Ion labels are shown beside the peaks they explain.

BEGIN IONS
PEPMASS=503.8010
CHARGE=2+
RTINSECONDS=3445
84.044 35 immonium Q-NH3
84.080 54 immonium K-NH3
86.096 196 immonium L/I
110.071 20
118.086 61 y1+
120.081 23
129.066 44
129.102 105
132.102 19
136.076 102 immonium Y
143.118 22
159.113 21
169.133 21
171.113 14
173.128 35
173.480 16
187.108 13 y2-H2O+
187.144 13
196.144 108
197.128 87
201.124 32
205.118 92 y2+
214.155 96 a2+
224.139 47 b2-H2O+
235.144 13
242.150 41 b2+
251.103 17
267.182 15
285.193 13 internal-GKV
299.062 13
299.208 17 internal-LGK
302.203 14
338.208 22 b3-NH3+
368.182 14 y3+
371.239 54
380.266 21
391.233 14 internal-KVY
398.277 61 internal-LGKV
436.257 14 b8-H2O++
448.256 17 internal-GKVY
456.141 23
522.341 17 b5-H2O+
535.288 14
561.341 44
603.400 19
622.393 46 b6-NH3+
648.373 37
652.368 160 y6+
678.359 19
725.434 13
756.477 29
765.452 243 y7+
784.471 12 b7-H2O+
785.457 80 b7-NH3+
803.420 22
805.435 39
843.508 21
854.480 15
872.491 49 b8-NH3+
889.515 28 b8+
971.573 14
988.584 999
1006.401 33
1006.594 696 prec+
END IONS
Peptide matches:
1) QILGKVYSV - firm
Mods: none; Molecular formula: C47H79N11O13; Intensity explained: 52%; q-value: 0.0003; Measured neutral mass: 1005.587 Da

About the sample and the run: The analysed material came from Homo sapiens. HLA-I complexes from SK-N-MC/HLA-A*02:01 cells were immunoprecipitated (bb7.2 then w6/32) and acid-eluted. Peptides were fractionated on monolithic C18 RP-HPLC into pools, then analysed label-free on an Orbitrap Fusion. The sample: run type: fraction series; strain: SK-N-MC expressing HLA-A*02:01; material: cells; health: Ewing sarcoma; treatment: untreated; extract: HLA class I peptides (bb7.2 immunoprecipitation); fraction: 10. The peptides were analyzed without enzymatic digestion. These spectra were measured on Orbitrap Fusion.